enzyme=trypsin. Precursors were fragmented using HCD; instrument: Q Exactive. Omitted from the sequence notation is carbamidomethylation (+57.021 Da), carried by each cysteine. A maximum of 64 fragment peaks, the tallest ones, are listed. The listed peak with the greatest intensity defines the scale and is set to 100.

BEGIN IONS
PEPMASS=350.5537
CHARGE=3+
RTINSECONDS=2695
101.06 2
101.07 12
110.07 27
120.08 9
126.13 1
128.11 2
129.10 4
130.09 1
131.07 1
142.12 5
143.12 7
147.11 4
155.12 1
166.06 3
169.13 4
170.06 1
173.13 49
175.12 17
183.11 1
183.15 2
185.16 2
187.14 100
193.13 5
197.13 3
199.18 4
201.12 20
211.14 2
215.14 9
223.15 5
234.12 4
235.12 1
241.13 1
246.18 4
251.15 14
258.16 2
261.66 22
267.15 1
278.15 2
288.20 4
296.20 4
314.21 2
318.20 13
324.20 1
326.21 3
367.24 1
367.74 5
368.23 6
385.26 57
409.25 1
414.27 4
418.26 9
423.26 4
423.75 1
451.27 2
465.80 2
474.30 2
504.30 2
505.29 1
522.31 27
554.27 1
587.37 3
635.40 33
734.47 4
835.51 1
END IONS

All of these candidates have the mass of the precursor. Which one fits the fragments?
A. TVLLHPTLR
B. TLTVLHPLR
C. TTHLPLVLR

B, sequence TLTVLHPLR.

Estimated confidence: confident
Fragment ions: {"a2": 187.14, "y3": 385.26, "int. TV-CO": 173.13, "y5": 635.40, "y4": 522.31, "immonium H": 110.07, "y4++": 261.66, "int. TV": 201.12, "y1": 175.12, "int. LH": 251.15, "y5++": 318.20, "y7++": 418.26, "b2": 215.14, "y3-NH3": 368.23, "int. LH-CO": 223.15, "y6++": 367.74, "y3++": 193.13, "y6": 734.47, "y2": 288.20, "int. LTV-H2O": 296.20, "b2-H2O": 197.13, "int. TVLH": 451.27, "y8-H2O++": 465.80, "int. LTV": 314.21, "int. PL-CO": 183.15, "int. PL": 211.14, "y4-H2O": 504.30, "b6-H2O++": 324.20, "y7-H2O++": 409.25, "y7": 835.51, "y3-H2O": 367.24, "int. TV-H2O": 183.11, "y4-NH3": 505.29, "int. HP": 235.12}